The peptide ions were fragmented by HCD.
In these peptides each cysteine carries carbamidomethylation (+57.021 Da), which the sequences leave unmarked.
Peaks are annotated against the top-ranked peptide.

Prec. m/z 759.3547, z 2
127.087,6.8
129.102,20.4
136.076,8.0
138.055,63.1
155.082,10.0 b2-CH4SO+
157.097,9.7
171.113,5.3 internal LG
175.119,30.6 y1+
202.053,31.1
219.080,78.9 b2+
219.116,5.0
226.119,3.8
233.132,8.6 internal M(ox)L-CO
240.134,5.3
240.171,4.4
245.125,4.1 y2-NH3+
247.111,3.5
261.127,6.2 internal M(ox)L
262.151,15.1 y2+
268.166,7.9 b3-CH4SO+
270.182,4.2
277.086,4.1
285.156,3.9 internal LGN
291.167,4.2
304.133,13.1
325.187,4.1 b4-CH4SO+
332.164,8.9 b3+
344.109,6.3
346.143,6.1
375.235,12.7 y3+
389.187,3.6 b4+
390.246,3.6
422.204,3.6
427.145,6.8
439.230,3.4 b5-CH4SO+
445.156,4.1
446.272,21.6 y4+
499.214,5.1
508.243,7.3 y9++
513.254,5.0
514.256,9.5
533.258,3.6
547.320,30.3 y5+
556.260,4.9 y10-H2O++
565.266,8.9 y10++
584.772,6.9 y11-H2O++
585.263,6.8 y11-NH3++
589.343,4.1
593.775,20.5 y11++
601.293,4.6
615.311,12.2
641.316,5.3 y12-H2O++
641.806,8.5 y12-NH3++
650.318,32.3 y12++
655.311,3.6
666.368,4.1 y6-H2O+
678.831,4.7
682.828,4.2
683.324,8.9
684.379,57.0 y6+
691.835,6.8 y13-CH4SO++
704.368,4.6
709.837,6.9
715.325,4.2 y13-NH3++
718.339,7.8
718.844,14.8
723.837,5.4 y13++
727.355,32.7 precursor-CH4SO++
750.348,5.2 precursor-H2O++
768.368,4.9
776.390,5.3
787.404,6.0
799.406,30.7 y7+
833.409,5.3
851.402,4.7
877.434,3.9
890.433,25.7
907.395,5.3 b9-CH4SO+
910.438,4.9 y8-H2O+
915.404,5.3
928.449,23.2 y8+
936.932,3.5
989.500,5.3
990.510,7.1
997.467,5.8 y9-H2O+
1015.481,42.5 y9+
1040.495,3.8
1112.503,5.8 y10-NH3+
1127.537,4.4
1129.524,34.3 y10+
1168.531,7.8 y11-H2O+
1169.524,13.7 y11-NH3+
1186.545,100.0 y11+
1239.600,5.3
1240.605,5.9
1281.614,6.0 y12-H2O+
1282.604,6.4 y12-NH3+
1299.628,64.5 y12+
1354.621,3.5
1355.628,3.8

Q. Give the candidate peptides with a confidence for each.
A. AM(ox)LGNSEDHTALSR [99%]

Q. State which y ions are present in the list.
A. y1, y2, y3, y4, y5, y6, y7, y8, y9, y10, y11, y12 and y13.